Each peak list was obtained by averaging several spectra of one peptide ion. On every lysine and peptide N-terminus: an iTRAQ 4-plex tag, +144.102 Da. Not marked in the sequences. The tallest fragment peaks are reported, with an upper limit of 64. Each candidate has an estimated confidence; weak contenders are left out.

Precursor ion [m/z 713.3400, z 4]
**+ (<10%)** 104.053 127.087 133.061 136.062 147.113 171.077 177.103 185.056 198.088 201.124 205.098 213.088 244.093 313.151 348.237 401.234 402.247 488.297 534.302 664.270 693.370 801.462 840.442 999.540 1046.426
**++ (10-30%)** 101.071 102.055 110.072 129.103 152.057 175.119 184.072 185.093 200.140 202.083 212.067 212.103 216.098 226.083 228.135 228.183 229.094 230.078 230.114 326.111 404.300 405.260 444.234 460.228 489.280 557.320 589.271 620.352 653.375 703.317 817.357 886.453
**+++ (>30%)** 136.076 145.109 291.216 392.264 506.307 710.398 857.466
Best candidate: SNNENNNDNTTQTTSTIFGFNTK, 0.99
Elemental formula: C112[13C]6H184N34[15N]2O46
Calculated mass: 2849.3307 Da
Explained intensity: 42%
Bond coverage: 11 of 22
Stretches of unproven order: S1-N3, N7-D8, N9-I17
Assigned peaks: y1 291.216 | y5 710.398 | y3 506.307 | y6 857.466 | y2 392.264 | cleaved tag 145.109 | b4 589.271 | Imm-E 102.055 | b3 460.228 | y4 653.375 | b5 703.317 | b6 817.357 | Imm-Q 101.071 | y3-NH3 489.280 | y5-NH3 693.370 | y6-NH3 840.442 | b8 1046.426 | y3-H2O 488.297

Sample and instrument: The biological material was derived from Plasmodium falciparum. Fragmentation: HCD.